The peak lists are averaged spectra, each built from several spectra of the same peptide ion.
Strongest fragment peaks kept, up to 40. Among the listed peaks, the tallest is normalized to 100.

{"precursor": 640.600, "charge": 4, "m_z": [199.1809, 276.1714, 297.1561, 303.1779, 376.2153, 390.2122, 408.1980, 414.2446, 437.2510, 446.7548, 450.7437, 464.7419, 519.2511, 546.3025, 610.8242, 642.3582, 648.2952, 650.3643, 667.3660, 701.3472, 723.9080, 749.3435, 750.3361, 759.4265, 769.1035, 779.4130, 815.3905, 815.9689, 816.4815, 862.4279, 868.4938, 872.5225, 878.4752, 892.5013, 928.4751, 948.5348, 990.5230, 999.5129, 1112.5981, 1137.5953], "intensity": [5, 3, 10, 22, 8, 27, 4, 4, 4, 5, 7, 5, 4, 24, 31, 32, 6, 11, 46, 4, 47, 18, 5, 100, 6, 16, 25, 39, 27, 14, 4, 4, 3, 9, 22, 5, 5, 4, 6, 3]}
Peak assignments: y3 = 437.2510 | y5 = 650.3643 | y7 = 878.4752 | y9 2+ = 546.3025 | y10 2+ = 610.8242 | y11 2+ = 667.3660 | y12 2+ = 723.9080 | y13 2+ = 759.4265 | y14 2+ = 815.9689 | b7 = 701.3472 | y14 2+ isotope = 816.4815
What it could be:
* LKGN[Deamidated]TGEN[Deamidated]LLALLEGRLDNVVYR (near certain, 99%)
Modified residues: deamidation on N4 and deamidation on N8 | Elemental formula: C112H187N31O37 | Theoretical neutral mass: 2558.3704 Da | Backbone bonds with an ion: 10 of 22 | Source protein: Small ribosomal subunit protein uS4 (rpsD, P0A7V8) | Residues whose order the peaks leave open: L1-E7, N8-L9, G15-R16, L17-D18, N19-V20, V21-R23

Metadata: This one is from Escherichia coli. Note that fragmentation was by HCD.